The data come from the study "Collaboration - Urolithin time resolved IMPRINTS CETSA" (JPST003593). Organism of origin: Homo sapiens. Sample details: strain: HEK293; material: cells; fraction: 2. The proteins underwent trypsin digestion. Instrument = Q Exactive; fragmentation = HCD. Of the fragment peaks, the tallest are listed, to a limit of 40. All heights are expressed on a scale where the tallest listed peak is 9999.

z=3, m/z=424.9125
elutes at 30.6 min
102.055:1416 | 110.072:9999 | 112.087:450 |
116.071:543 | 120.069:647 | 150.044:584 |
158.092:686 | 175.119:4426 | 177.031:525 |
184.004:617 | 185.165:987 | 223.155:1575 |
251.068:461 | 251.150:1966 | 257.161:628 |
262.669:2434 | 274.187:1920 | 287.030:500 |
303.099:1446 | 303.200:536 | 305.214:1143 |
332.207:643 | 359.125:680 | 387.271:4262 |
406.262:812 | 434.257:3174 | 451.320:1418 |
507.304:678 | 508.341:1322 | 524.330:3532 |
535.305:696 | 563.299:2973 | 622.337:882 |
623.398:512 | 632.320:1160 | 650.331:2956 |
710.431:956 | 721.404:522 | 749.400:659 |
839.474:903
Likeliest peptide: [TMTpro]-EESVHLVR
Chance of being right: 99%
Monoisotopic mass: 1271.7158 Da
Error: -0.1 ppm
Matched intensity: 82%
Bonds covered: 7 of 7
Taxon: Homo sapiens
Measured neutral mass: 1271.716 Da
Residues the ladder does not order: none
Identified fragments: 102.06 E immonium | 110.07 H immonium | 112.09 R-NH3 immonium | 158.09 y1-NH3 | 175.12 y1 | 223.16 internal-HL-CO | 251.15 internal-HL | 257.16 y2-NH3 | 262.67 y4^2 | 274.19 y2 | 305.21 whole tag | 387.27 y3 | 406.26 a1 | 434.26 b1 | 507.30 y4-NH3 | 524.33 y4 | 535.31 a2 | 563.30 b2 | 622.34 a3 | 623.40 y5 | 632.32 b3-H2O | 650.33 b3 | 710.43 y6 | 721.40 a4 | 749.40 b4 | 839.47 y7